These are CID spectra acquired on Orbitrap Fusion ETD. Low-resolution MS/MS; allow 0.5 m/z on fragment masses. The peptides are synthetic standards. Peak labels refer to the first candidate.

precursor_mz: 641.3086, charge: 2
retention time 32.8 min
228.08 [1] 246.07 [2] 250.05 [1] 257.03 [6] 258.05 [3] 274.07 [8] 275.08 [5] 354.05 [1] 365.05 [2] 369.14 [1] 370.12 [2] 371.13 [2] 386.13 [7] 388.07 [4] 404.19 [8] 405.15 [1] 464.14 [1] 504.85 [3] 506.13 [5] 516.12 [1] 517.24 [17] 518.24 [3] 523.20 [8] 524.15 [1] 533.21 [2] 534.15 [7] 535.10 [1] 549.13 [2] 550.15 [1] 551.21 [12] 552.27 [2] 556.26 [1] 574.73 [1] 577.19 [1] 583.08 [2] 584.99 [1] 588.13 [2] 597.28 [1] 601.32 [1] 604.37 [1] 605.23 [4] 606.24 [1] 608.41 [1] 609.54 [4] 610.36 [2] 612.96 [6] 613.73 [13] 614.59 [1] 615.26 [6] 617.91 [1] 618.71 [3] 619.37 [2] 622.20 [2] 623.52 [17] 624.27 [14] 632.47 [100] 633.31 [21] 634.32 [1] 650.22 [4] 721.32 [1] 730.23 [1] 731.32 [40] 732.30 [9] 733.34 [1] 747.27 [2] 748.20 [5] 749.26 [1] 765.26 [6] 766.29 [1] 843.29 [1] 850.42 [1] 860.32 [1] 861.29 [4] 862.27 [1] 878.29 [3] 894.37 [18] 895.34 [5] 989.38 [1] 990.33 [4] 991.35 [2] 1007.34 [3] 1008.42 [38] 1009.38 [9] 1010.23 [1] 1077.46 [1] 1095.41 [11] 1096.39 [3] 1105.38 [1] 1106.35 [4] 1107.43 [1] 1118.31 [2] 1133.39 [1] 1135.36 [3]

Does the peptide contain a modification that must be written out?
Modifications to report: none.

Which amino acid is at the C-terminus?
Residue: lysine (K).

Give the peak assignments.
| m/z | ion |
|---|---|
| 275.08 | y(2) |
| 404.19 | y(3) |
| 517.24 | y(4) |
| 731.32 | y(6) |
| 894.37 | y(7) |
| 1008.42 | y(8) |
| 504.85 | y(8)^2 |
| 1095.41 | y(9) |
| 274.07 | b(2) |
| 388.07 | b(3) |
| 551.21 | b(4) |
| 650.22 | b(5) |
| 765.26 | b(6) |
| 878.29 | b(7) |
| 1007.34 | b(8) |
| 1135.36 | b(9) |
| 386.13 | y(3)-H2O |
| 615.26 | y(5)-NH3 |
| 370.12 | b(3)-H2O |
| 371.13 | b(3)-NH3 |
| 534.15 | b(4)-NH3 |
| 748.20 | b(6)-NH3 |
| 861.29 | b(7)-NH3 |
| 990.33 | b(8)-NH3 |
| 523.20 | a(4) |
| 632.47 | parent-H2O^2 |
| 405.15 | y(3)+i |
| 518.24 | y(4)+i |
| 535.10 | b(4)-NH3+i |
| 552.27 | b(4)+i |
| 732.30 | y(6)+i |
| 749.26 | b(6)-NH3+i |
| 766.29 | b(6)+i |
| 862.27 | b(7)-NH3+i |
| 895.34 | y(7)+i |
| 1009.38 | y(8)+i |
| 1096.39 | y(9)+i |

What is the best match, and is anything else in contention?
WSNYVDLEQK
Probability correct: 0.99
Lower-ranked matches: none

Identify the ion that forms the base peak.
The ion parent-H2O^2 accounts for m/z 632.47: the whole peptide after loss of water.

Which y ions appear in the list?
y2, y3, y4, y6, y7, y8 and y9.

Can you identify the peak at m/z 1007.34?
m/z 1007.34 = b(8); the first 8 residues (WSNYVDLE), charge 1+.